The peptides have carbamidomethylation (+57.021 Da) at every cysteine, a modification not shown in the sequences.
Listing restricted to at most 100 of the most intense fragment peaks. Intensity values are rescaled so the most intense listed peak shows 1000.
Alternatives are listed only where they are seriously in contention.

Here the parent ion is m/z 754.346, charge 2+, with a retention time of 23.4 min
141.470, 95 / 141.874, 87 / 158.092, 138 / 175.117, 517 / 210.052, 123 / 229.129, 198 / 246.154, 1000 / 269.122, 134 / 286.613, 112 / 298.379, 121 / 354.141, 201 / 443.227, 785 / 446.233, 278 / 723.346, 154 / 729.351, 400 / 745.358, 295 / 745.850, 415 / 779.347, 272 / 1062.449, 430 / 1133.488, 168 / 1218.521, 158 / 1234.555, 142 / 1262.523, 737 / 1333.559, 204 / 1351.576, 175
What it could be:
- (pyro)-EAGGGGPDRGPEAEAR - 35%
Assignments: 158.092 (y1-NH3+); 175.117 (y1+); 229.129 (y2-NH3+); 246.154 (y2+); 269.122 (internal GGGP); 354.141 (b5+); 443.227 (y8++); 446.233 (y4+); 729.351 (y7+); 779.347 (b9+); 1062.449 (b12+); 1133.488 (b13+); 1262.523 (b14+); 1333.559 (b15+)

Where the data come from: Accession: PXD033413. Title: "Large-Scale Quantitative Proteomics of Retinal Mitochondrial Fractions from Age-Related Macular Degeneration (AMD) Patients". Species sampled: Homo sapiens. Recorded for this sample: material: retinal pigment epithelium, organelle-enriched fraction; clinical group: no AMD (Minnesota Grading System stage 1). Protease: trypsin. Instrument = Orbitrap Fusion Lumos.